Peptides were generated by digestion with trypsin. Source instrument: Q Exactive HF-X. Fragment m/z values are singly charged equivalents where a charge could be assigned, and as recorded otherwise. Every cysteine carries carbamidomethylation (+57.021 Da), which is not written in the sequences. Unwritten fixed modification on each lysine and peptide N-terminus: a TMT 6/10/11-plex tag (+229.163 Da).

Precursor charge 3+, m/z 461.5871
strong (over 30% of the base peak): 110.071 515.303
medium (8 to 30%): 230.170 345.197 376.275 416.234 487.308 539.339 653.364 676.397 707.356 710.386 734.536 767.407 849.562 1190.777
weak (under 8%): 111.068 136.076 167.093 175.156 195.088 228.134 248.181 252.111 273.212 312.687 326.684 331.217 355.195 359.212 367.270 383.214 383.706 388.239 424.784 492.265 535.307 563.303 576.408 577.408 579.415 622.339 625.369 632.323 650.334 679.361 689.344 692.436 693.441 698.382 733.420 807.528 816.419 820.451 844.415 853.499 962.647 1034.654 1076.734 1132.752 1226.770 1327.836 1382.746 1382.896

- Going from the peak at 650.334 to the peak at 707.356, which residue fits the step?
  A difference of 57.022 is observed; it matches glycine (G), residue mass 57.021.

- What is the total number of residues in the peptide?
  It contains 8 residues.

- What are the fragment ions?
  110.07	Imm-H
539.34	y2+
376.28	y1+
230.17	whole tag
707.36	b5+
345.20	b1+
676.40	y3+
492.27	b2+
650.33	b4+
195.09	GH internal
816.42	a6+
563.30	b3+
167.09	GH-CO internal
136.08	Imm-Y
632.32	b4-H2O+
679.36	a5+
689.34	b5-H2O+
820.45	y5+
1382.75	prec+
733.42	y4+
844.42	b6+
622.34	a4+
535.31	a3+

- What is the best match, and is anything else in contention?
  N(+0.98)FASGHYK
Estimated confidence: near certain